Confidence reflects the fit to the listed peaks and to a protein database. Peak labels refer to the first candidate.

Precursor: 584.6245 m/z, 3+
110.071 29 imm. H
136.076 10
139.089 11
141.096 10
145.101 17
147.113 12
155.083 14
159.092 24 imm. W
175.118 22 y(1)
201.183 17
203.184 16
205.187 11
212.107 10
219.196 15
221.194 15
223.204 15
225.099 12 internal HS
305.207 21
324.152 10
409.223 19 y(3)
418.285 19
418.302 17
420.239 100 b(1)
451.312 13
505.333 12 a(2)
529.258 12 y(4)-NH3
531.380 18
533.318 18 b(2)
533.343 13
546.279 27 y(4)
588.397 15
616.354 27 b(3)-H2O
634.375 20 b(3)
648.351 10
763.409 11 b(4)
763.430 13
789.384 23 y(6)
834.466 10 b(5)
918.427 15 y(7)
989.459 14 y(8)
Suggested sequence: [iTRAQ8plex]-DLTEAEGWHSFR (prob. 0.99)
Modified residues: an iTRAQ 8-plex tag on the N-terminus | Source protein: N-acetyltransferase domain-containing protein (SAT2, A0ABI8A9H5) | Protein positions: 287-298 | Order not shown by the fragments: G7-W8, S10-F11

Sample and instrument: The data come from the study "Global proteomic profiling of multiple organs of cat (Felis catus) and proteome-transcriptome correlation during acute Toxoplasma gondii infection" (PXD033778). Sample from Felis catus. Experimental condition: time: 7 days post-infection. The peptides come from proteins digested with trypsin. Mass spectrometer used: TripleTOF 5600.